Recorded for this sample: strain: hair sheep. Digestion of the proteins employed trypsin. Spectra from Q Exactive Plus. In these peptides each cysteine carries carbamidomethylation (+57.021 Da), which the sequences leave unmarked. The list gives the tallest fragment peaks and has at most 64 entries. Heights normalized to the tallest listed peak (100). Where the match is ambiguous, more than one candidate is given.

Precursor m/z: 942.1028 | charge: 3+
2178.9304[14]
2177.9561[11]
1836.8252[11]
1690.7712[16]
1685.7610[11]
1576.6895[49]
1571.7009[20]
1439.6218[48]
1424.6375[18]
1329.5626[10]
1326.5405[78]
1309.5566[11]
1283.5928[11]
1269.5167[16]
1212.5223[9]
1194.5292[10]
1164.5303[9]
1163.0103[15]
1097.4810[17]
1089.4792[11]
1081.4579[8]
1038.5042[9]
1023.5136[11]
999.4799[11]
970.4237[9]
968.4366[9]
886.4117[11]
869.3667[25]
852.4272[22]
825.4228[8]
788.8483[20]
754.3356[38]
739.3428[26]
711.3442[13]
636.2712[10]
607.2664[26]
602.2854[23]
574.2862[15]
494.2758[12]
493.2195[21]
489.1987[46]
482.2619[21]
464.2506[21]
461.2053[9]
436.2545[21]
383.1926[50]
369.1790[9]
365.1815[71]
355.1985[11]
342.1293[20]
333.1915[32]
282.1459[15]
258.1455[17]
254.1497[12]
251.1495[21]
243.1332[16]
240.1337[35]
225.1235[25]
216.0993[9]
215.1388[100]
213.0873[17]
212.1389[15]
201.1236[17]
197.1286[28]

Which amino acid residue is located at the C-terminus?
K, lysine.

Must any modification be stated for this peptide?
Negative.

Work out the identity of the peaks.
ion	m/z
y2+	333.1915
y3+	493.2195
y4+	607.2664
y5+	754.3356
y6+	869.3667
y7+	968.4366
y8+	1097.4810
y9+	1212.5223
y10+	1269.5167
y11+	1326.5405
y12+	1439.6218
y13+	1576.6895
y13++	788.8483
y15+	1836.8252
y18+	2177.9561
y18++	1089.4792
y19++	1163.0103
b2+	243.1332
b2-H2O+	225.1235
b3-H2O+	282.1459
b4-H2O+	383.1926
b5-H2O+	482.2619
a2+	215.1388
internal-TV	201.1236
internal-PD	213.0873
internal-GTV-H2O	240.1337
internal-IH	251.1495
internal-GTV	258.1455
internal-PDE	342.1293
internal-FPDE	489.1987
internal-PDEFI	602.2854
internal-PDEFIH	739.3428

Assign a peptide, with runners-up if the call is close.
EIGTVFPDEFIHLGGDEVDFNCWK
P(correct): 0.99

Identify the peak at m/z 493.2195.
The peak at m/z 493.2195 comes from y3+, that is, the last 3 residues (CWK), charge 1+.

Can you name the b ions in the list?
b2.